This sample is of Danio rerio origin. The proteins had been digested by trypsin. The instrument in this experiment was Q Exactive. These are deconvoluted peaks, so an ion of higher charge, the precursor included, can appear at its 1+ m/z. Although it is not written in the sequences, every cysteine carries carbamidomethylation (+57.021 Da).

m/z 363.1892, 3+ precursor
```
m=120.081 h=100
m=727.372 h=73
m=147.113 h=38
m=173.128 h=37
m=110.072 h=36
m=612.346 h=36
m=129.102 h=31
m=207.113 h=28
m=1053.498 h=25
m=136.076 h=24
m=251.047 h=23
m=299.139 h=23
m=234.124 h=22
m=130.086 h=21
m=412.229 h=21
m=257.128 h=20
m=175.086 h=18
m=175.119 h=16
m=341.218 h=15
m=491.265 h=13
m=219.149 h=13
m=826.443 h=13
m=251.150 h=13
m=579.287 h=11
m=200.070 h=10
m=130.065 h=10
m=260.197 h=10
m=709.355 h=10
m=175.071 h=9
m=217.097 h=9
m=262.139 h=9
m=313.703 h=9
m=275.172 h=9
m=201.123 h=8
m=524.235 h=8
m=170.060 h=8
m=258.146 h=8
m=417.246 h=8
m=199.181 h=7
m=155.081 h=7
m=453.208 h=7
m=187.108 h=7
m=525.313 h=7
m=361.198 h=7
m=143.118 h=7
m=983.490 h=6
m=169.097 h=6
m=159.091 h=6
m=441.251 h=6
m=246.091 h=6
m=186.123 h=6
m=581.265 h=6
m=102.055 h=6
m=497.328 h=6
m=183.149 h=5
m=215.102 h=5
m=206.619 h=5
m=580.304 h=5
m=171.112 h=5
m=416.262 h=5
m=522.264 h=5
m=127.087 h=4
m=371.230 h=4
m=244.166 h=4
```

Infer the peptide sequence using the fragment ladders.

Charge 3+ and m/z 363.1892 put the neutral mass of the precursor at 1086.546 Da.

Here is the y series, read from the C-terminus and starting from water plus a proton (19.018):
y1 147.113: +128.095 = K
y2 275.172: +128.059 = Q
y3 412.229: +137.057 = H
y4 525.313: +113.084 = L/I
y5 612.346: +87.033 = S
y6 727.372: +115.026 = D
y7 826.443: +99.071 = V
Mass difference, last y ion to MH+: 261.11 = a gap that may be F + N (this step gives no order)

What the steps support is <261.11>VDSLHQK; they leave the rest open. L stands for leucine or isoleucine, which have the same mass.

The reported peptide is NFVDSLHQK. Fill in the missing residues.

Gap 261.11 -> NF (261.111)
Its calculated mass is 1086.546 Da, and the precursor gives 1086.546.

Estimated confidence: 0.99
Ion assignments: {"H immonium": 110.07, "F immonium": 120.08, "y1-H2O": 129.10, "y1-NH3": 130.09, "y1": 147.11, "int SL-CO": 173.13, "int VD-CO": 187.11, "int SL": 201.12, "y3^2": 206.62, "int VD": 215.10, "a2": 234.12, "int LH": 251.15, "y2-NH3": 258.15, "y2": 275.17, "y3": 412.23, "int DSLH": 453.21, "y4": 525.31, "y5": 612.35, "y6-H2O": 709.36, "y6": 727.37, "y7": 826.44}